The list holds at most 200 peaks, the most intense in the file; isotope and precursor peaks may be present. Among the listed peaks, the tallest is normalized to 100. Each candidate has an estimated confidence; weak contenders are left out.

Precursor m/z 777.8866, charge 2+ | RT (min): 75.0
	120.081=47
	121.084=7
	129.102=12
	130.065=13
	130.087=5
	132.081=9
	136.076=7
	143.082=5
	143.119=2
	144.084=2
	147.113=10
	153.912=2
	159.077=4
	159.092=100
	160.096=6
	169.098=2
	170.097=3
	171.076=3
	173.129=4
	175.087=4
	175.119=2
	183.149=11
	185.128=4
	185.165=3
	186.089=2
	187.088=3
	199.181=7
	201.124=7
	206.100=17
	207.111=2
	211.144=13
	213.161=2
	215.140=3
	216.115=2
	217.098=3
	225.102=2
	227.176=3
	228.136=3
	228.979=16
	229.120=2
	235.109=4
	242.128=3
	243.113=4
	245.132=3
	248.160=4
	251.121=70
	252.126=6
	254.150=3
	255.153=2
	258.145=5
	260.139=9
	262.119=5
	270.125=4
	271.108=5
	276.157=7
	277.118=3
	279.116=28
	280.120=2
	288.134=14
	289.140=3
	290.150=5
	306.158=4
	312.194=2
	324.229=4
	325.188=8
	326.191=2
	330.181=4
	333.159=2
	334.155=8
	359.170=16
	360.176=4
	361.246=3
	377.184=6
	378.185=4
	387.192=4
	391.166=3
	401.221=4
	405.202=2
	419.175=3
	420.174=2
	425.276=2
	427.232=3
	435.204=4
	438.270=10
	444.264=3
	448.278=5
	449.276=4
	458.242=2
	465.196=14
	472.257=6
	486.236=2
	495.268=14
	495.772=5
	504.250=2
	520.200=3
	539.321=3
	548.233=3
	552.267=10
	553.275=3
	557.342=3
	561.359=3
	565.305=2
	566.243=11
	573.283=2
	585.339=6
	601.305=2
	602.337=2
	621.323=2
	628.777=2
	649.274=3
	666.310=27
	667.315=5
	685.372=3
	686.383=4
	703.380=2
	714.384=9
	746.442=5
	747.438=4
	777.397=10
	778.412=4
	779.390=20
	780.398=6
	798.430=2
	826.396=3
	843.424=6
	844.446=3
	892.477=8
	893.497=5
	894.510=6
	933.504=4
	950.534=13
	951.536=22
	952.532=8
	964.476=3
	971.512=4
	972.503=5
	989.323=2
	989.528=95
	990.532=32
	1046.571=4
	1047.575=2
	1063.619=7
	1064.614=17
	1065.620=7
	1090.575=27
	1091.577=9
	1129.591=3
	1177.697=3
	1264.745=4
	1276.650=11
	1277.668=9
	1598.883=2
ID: MFWTPLINFEEK
Match probability: 99%
Modifications: none
Chemical formula: C75H107N15O19S
Precursor mass error: -0.1 ppm
Share of listed intensity explained: 61%
Cleavages seen: 9 of 11
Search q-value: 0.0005
Observed mass: 1553.759 Da
Stretches of unproven order: M1-F2
Identified fragments: 147.113 (y_1); 276.157 (y_2); 405.202 (y_3); 552.267 (y_4); 666.310 (y_5); 892.477 (y_7); 989.528 (y_8); 495.268 (y_8(2+)); 1090.575 (y_9); 1276.650 (y_10); 279.116 (b_2); 465.196 (b_3); 566.243 (b_4); 129.102 (y_1-18); 130.087 (y_1-17); 258.145 (y_2-18); 387.192 (y_3-18); 971.512 (y_8-18); 972.503 (y_8-17); 548.233 (b_4-18); 251.121 (a_2); 183.149 (internal PL-28); 199.181 (internal LI-28); 211.144 (internal PL); 227.176 (internal LI); 228.136 (internal IN); 260.139 (internal WT-28); 262.119 (internal NF); 270.125 (internal WT-18); 277.118 (internal FE); 288.134 (internal WT); 306.158 (internal FW-28); 312.194 (internal TPL); 324.229 (internal PLI); 334.155 (internal FW); 425.276 (internal TPLI); 435.204 (internal FWT); 438.270 (internal PLIN); 520.200 (internal NFEE); 585.339 (internal PLINF); 714.384 (internal PLINFE); 120.081 (imm. F); 159.092 (imm. W); 121.084 (imm. F+i); 160.096 (imm. W+i); 252.126 (a_2+i); 280.120 (b_2+i); 289.140 (internal WT+i); 495.772 (y_8(2+)+i); 553.275 (y_4+i); 667.315 (y_5+i); 990.532 (y_8+i); 1091.577 (y_9+i)

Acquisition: The peptides result from digestion with trypsin. For these measurements the instrument was Orbitrap Exploris 480 and fragmentation was done by HCD.